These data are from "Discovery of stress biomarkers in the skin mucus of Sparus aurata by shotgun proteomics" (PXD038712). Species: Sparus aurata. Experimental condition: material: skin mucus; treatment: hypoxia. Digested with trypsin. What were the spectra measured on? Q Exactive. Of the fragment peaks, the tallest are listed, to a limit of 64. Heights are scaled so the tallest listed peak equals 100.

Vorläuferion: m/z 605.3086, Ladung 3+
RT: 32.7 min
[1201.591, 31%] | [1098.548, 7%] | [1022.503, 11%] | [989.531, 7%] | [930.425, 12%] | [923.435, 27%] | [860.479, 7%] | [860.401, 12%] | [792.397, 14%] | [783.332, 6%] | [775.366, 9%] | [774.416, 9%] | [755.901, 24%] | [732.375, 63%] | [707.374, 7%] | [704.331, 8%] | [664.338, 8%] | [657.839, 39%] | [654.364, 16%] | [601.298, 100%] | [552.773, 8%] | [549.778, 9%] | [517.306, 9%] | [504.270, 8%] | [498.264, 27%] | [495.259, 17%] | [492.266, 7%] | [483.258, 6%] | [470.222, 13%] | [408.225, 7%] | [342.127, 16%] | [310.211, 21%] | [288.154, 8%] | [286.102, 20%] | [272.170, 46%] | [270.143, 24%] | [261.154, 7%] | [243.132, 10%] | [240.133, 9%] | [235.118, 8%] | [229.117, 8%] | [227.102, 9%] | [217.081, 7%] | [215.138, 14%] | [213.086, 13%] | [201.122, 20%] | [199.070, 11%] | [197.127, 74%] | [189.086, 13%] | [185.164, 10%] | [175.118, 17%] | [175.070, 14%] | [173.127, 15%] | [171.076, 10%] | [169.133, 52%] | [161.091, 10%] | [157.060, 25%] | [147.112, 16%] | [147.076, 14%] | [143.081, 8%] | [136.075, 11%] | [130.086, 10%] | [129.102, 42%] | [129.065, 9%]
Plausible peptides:
#1 SSEPVLPDEKPHPEPR (very strong, 99%)
Modified residues: none
Formula: C79H124N22O27
Error: +1.8 ppm
Share of listed intensity explained: 61%
Backbone bonds with an ion: 11 of 15
Precursor neutral mass: 1812.904 Da
Stretches of unproven order: E9-K10, P11-H12, P13-E14
Marked peaks: 147.08 a2; 157.06 b2-H2O; 169.13 int PV-CO; 175.07 b2; 175.12 y1; 197.13 int PV; 199.07 int SE-H2O; 213.09 int PD; 217.08 int SE; 227.10 int EP; 235.12 int PH; 272.17 y2; 286.10 b3-H2O; 310.21 int PVL; 342.13 int PDE; 470.22 int PDEK; 495.26 y8²⁺; 498.26 y4; 504.27 y13³⁺; 552.77 y9²⁺; 601.30 y10²⁺; 657.84 y11²⁺; 704.33 int PDEKPH; 707.37 y12²⁺; 732.38 y6; 755.90 y13²⁺; 1201.59 y10
Apparently also in the isolation window: STVMQQQFNK/2 at m/z 605.80, with 147.11 y1; 189.09 b2; 261.15 y2; 288.15 b3; 408.23 y3; 664.34 y5; 792.40 y6; 923.44 y7; 1022.50 y8